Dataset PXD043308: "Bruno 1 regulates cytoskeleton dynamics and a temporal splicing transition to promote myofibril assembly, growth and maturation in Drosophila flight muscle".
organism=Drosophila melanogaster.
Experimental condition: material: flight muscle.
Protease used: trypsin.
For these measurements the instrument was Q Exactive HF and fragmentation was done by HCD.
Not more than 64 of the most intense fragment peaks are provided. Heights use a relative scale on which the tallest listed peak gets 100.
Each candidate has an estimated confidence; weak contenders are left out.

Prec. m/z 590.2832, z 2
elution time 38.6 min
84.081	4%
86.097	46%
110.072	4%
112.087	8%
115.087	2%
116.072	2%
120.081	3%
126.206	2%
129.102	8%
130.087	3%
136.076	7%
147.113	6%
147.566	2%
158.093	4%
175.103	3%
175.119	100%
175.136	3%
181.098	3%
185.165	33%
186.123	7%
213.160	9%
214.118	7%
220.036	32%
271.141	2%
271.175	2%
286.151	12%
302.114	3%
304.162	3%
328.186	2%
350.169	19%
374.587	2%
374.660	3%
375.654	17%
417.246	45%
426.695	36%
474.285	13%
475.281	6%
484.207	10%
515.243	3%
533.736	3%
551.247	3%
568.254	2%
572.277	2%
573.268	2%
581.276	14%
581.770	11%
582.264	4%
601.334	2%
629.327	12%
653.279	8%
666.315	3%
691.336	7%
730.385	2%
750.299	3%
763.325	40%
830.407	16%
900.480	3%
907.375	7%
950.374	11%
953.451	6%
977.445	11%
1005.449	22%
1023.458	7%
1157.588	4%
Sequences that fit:
* LVDSNPDIER plus a sodium ion in place of a proton (+21.982 Da), site not determined (very likely, 90%)
Protein match: ATP synthase-coupling factor 6, mitochondrial (ATPsynCF6, Q24407); Position in protein: 55-64; Precursor neutral mass: 1178.552 Da
Fragment annotation: 175.119 (y1); 304.162 (y2); 417.246 (y3); 629.327 (y5); 830.407 (y7); 484.207 (y8(2+)); 213.160 (b2); 350.169 (b3); 551.247 (b5); 763.325 (b7); 1005.449 (b9); 158.093 (y1-17); 286.151 (y2-18); 515.243 (y4-17); 185.165 (a2); 581.276 (parent-18(2+)); 581.770 (parent-17(2+)); 86.097 (imm L/I); 112.087 (imm R-17)